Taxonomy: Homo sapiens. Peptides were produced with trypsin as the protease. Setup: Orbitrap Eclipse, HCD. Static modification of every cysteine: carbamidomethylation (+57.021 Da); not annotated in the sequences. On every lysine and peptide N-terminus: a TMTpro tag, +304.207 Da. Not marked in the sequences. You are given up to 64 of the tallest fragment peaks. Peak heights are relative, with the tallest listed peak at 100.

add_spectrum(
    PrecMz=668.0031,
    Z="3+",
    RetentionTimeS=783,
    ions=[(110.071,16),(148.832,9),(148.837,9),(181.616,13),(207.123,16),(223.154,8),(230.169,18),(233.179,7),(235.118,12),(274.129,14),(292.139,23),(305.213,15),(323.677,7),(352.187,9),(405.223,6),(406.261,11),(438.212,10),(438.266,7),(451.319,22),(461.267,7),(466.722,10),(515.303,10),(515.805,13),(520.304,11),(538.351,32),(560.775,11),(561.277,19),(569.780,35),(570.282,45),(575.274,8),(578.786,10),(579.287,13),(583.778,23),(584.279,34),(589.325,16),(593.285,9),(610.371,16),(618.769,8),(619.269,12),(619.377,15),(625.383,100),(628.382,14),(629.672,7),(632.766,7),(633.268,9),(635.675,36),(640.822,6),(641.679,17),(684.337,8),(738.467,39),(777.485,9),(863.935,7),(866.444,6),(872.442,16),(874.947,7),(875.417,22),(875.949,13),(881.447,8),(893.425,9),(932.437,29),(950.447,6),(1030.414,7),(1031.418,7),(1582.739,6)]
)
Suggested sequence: TNS(ph)GGGDGPHISSK
Confidence in the match: near certain
Molecular formula: C68[13C]14H135N20[15N]4O31P
Calculated monoisotopic mass: 2000.9814 Da
Explained intensity: 43%
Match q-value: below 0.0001
Source protein: RNA-binding protein 33 (RBM33, Q96EV2)
Order taken from the database: S3-D7
Peaks accounted for:
- 110.071: imm(H)
- 292.139: internal GPH
- 305.213: tag ion
- 405.223: internal GPHI
- 406.261: b1
- 438.266: y5^2+
- 451.319: y1
- 515.303: y7^2+
- 515.805: y7^2+ iso1
- 520.304: b2
- 538.351: y2
- 583.778: b10-98^2+
- 589.325: b3-98
- 625.383: y3
- 632.766: b10^2+
- 633.268: b10^2+ iso1
- 738.467: y4
- 875.417: b7-98
- 932.437: b8-98
- 1030.414: b8
- 1031.418: b8 iso1